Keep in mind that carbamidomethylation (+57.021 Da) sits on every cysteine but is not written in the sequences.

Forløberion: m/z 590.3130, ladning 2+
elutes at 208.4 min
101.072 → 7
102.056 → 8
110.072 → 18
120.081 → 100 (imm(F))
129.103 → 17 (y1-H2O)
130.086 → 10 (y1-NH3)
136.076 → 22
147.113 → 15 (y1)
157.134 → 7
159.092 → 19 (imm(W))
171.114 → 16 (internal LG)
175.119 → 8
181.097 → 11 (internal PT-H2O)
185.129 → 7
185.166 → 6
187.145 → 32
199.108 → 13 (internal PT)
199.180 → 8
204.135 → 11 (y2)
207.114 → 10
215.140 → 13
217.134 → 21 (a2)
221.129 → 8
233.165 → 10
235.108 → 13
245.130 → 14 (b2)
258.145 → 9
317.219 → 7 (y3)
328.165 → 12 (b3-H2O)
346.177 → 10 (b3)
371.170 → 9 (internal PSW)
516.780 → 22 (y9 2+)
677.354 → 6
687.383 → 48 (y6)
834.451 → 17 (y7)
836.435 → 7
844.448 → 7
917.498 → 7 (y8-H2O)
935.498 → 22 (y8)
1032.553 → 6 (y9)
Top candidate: FPTFPSWLGK
Probability correct: 0.99
Mods: none | Chemical formula: C60H82N12O13 | Intensity explained: 66% | Observed mass: 1178.611 Da

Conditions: Material from Homo sapiens was analysed. The sample: material: cells; extract: HLA class I bound peptides (immunoprecipitation); fraction: SCX fraction 3. Frag. method: HCD.